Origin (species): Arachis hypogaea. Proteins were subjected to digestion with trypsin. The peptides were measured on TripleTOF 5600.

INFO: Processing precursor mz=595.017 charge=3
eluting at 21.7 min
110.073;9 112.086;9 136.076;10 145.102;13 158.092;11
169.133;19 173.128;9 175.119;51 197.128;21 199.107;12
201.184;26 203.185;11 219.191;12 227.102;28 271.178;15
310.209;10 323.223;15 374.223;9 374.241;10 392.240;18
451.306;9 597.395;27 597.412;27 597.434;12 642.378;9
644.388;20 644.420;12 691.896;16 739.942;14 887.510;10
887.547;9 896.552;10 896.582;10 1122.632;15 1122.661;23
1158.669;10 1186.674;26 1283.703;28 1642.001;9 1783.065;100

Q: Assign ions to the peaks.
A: y1 +R at 175.119, y5 at 597.412, y8 +LGE at 896.552, y10 +PE at 1122.661, b1 +[iTRAQ8plex]-S at 392.240, b5 at 887.510, b8 +LGE at 1186.674, b9 +P at 1283.703, b9²⁺ at 642.378, b10²⁺ +V at 691.896, y1-NH3 at 158.092, y2-NH3 at 271.178, b11-NH3²⁺ at 739.942, a8 at 1158.669, precursor at 1783.065, int. PVI at 310.209, immonium R-NH3 at 112.086

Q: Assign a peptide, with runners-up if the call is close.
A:
1. [iTRAQ8plex]-SLRPELGEPVILR (confidence 99%)

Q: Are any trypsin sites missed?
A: No missed cleavages.